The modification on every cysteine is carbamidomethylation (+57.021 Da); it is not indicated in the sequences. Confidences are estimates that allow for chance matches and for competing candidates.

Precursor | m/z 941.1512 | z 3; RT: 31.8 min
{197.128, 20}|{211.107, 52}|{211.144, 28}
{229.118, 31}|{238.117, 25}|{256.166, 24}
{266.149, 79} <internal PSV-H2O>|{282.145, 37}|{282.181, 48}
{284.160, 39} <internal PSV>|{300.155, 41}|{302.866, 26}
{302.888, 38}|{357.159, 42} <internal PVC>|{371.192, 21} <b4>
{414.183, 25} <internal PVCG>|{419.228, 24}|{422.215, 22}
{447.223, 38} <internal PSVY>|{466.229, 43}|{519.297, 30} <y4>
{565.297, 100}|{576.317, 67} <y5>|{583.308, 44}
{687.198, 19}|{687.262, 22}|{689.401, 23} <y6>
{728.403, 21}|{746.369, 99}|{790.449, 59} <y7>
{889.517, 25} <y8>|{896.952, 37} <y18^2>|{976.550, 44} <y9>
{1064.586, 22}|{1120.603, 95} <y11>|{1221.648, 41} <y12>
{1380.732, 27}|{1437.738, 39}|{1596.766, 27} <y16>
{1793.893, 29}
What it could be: {"TTAPSVYPLVPVCGGTTGSSVTLGCLVK": 0.90}
Elemental formula: C123H205N31O40S2
Mass error: -3.0 ppm
Explained intensity: 44%
Cleavages seen: 11 of 27
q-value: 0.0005
Protein: Ig gamma-2A chain C region secreted form (P01864)
Position in protein: 3-30
Protein's organism: Mus musculus
Observed mass: 2820.432 Da

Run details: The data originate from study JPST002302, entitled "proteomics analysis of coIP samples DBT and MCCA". Taxonomy: Mus musculus. Co-immunoprecipitation proteomics from mouse hearts to examine interaction partners of BCKDH complex component DBT and of MCCA in wild type versus mitolnc-deficient mice. Specific antibody pull-downs are compared with IgG control pull-downs, with three biological replicates per group, each analysed as several runs. Peptides were produced with trypsin as the protease. Instrument: Q Exactive, HCD.